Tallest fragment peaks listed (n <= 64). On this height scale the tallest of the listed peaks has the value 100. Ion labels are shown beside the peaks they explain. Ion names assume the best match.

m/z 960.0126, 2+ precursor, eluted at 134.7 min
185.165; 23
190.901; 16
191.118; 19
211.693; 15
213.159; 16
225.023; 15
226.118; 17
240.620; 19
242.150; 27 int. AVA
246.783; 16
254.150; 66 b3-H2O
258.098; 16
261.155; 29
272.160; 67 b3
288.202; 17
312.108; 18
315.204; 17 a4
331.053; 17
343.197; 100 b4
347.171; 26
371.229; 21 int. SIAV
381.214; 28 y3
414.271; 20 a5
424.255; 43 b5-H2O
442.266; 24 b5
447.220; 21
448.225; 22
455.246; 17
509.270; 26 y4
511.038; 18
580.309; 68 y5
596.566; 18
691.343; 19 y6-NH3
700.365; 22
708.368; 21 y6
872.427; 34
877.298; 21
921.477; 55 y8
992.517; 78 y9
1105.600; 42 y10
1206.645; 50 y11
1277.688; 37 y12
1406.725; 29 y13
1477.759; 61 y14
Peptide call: ASIAVAEATLANVQAQYAK (99%)
Molecular formula: C84H139N23O28
Error: -2.8 ppm
Taxon: Chlorobaculum tepidum
Order not fixed by the main ion series: A1-I3, N12-V13, Y17-K19

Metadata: This sample is of Chlorobaculum tepidum TLS origin. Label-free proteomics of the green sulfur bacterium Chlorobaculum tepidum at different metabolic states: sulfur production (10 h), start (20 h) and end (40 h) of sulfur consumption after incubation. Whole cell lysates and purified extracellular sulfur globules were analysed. Sample conditions: material: whole cell lysate; time: 20 hours post incubation. The sample was digested using trypsin. Fragmentation: HCD.